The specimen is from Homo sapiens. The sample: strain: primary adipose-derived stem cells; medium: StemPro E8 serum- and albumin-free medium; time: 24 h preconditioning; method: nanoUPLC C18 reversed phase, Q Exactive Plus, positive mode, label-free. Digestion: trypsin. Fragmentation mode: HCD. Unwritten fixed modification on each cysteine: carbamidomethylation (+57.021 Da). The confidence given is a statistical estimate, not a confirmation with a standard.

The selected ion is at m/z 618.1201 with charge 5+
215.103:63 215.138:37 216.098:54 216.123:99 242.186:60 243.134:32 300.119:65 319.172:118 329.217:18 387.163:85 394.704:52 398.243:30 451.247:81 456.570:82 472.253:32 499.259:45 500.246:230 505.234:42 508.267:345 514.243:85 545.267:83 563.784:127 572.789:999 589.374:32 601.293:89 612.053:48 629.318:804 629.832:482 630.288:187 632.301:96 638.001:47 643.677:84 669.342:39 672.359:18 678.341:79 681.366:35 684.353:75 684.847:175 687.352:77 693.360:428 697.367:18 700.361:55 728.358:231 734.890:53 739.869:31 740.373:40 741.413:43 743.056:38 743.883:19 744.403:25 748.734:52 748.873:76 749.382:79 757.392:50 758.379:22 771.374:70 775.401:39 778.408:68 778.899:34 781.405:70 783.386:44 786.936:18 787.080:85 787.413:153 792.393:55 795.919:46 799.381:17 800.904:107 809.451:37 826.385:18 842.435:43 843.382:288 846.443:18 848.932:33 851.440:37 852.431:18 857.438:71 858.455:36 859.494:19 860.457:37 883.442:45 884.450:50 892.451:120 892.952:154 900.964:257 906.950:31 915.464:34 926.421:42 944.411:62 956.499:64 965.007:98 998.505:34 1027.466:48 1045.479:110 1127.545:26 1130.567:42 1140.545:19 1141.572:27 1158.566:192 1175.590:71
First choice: DRDLEVDTTLKSLSQQIENIRSPEGSR 0.99
Calculated mass: 3085.5640 Da | Bonds covered: 19 of 26 | Taxon: Homo sapiens
Peak annotations: 215.103 is int(VD); 215.138 is int(TL); 216.098 is y4-NH3 2+; 242.186 is int(LK); 243.134 is int(LE); 319.172 is y3; 329.217 is int(LKS); 387.163 is b3; 394.704 is y7 2+; 451.247 is y8 2+; 472.253 is a4; 499.259 is y9-H2O 2+; 500.246 is b4; 508.267 is y9 2+; 514.243 is b9-H2O 2+; 545.267 is y5; 563.784 is y10-H2O 2+; 572.789 is y10 2+; 632.301 is y6; 643.677 is y17 3+; 678.341 is b12-H2O 2+; 681.366 is y18 3+; 684.353 is y12-H2O 2+; 684.847 is y12-NH3 2+; 687.352 is b12 2+; 693.360 is y12 2+; 700.361 is a6; 728.358 is b6; 734.890 is b13-H2O 2+; 743.883 is b13 2+; 748.734 is y20 3+; 748.873 is y13-NH3 2+; 749.382 is y13-NH3 2+ 13C; 757.392 is y13 2+; 771.374 is y7-NH3; 778.408 is b14-H2O 2+; 778.899 is b14-NH3 2+; 787.080 is y21 3+; 787.413 is b14 2+; 792.393 is y14-NH3 2+; 800.904 is y14 2+; 842.435 is b15-H2O 2+; 843.382 is b7; 848.932 is y15-NH3 2+; 851.440 is b15 2+; 857.438 is y15 2+; 884.450 is y8-NH3; 892.451 is y16-NH3 2+; 892.952 is y16-NH3 2+ 13C; 900.964 is y16 2+; 906.950 is b16-NH3 2+; 915.464 is b16 2+; 926.421 is b8-H2O; 956.499 is y17-NH3 2+; 965.007 is y17 2+; 998.505 is y9-NH3; 1027.466 is b9-H2O; 1045.479 is b9; 1127.545 is y10-NH3; 1130.567 is a10; 1140.545 is b10-H2O; 1141.572 is b20-NH3 2+; 1158.566 is b10